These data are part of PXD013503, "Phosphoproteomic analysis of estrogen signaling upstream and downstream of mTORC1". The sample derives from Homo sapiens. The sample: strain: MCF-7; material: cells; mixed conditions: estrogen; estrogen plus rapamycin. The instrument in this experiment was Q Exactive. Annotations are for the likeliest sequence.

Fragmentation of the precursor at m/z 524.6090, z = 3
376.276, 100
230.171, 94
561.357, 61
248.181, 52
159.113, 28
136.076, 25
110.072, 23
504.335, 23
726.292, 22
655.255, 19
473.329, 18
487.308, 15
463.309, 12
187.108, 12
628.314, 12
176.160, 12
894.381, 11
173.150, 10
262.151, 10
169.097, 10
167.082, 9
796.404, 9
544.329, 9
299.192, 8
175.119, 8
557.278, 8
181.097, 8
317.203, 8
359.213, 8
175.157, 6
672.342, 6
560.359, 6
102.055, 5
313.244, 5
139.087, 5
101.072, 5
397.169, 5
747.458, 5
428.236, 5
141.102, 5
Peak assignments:
- Imm-Q, 101.072
- Imm-E, 102.055
- int. VS-CO, 159.113
- int. VS-H2O, 169.097
- int. VS, 187.108
- tag ion, 230.171
- y1, 376.276
- b1, 397.169
- b2-H3PO4, 428.236
- y2-NH3, 487.308
- y2, 504.335
- y3-NH3, 544.329
- b3-H3PO4, 557.278
- y3, 561.357
- b4-H3PO4, 628.314
- b3, 655.255
- b4, 726.292
- y5, 747.458
- b6-H2O, 894.381
Proposed sequence: (+229.16)-S(+79.97)EEAVSVGQK(+229.16), firm
Modified residues: a TMT 6/10/11-plex tag on the N-terminus, phosphorylation on S1 and a TMT 6/10/11-plex tag on K10
Monoisotopic mass: 1570.8009 Da
Bonds covered: 7 of 9
Source protein: Polyamine-transporting ATPase 13A2 (ATP13A2, Q9NQ11)
Protein's organism: Homo sapiens
Residues whose order the peaks leave open: S6-V7